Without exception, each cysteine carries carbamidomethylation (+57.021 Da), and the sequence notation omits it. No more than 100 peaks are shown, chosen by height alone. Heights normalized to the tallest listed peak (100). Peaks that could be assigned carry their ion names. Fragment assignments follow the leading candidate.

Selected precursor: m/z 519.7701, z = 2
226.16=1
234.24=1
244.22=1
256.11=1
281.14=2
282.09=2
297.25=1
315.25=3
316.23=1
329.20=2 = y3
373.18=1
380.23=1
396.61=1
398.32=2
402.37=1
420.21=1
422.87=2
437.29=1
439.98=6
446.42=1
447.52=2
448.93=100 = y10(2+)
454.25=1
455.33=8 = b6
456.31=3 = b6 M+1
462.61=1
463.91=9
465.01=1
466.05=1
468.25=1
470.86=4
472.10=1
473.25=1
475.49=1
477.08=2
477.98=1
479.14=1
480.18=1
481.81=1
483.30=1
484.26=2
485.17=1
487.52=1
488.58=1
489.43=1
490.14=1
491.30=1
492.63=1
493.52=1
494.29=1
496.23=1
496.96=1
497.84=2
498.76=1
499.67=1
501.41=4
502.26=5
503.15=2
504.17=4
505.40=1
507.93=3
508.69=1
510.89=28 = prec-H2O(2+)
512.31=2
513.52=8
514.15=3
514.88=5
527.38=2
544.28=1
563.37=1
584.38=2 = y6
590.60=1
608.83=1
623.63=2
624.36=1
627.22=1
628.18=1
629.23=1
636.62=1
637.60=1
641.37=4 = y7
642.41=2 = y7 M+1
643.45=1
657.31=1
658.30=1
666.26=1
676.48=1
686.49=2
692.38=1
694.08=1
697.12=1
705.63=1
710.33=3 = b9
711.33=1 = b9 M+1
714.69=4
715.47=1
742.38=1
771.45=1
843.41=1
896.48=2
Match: AAPGTGGPTPGR, near certain
Mods: none
Chemical formula: C43H71N15O15
Monoisotopic mass: 1037.5254 Da
Matched intensity: 54%
Bond coverage: 4 of 11
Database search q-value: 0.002
Protein: OTU domain-containing protein 7A (Otud7a, Q8R554)
Measured neutral mass: 1037.526 Da
Stretches of unproven order: P3-T5, G7-T9, P10-R12

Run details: Sample origin: Mus musculus. Recorded for this sample: strain: C57BL/6; material: brain cortex. Digestion was done with trypsin. Tandem mass spectra were obtained on Orbitrap Fusion Lumos by means of CID fragmentation. Fragment m/z values are accurate only to about 0.5.